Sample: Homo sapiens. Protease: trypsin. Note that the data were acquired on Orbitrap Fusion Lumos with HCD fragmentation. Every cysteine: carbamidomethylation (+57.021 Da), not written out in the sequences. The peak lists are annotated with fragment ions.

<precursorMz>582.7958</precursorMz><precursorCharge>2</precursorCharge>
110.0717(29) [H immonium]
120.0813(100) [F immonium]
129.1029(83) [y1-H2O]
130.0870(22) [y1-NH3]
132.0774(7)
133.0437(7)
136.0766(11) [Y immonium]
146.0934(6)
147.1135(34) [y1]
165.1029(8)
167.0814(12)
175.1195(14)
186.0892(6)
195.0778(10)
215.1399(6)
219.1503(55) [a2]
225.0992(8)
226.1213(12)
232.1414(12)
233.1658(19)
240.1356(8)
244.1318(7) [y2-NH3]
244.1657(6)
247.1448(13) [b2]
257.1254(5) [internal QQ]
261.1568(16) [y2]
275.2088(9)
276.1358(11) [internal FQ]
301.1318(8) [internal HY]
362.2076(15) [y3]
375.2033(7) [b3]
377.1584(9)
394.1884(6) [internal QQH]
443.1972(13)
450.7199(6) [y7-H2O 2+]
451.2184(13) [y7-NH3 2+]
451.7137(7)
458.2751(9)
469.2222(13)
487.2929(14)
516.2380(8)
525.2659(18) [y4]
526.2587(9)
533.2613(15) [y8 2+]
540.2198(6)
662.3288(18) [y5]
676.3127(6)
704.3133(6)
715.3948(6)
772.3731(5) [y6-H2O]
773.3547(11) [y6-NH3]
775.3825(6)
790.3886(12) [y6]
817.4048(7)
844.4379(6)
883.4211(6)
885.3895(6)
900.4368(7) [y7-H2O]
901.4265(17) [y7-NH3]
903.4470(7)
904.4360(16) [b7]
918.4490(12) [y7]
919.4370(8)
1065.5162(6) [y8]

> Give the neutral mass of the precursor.
That works out to 1163.577 Da: (m/z − 1.00728) × 2.

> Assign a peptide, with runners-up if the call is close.
VFQQHYTNK
Estimated confidence: near certain, 99%

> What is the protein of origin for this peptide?
Mitotic checkpoint serine/threonine-protein kinase BUB1 (BUB1, O43683), residues 1057 to 1065.

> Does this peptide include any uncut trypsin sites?
None were missed.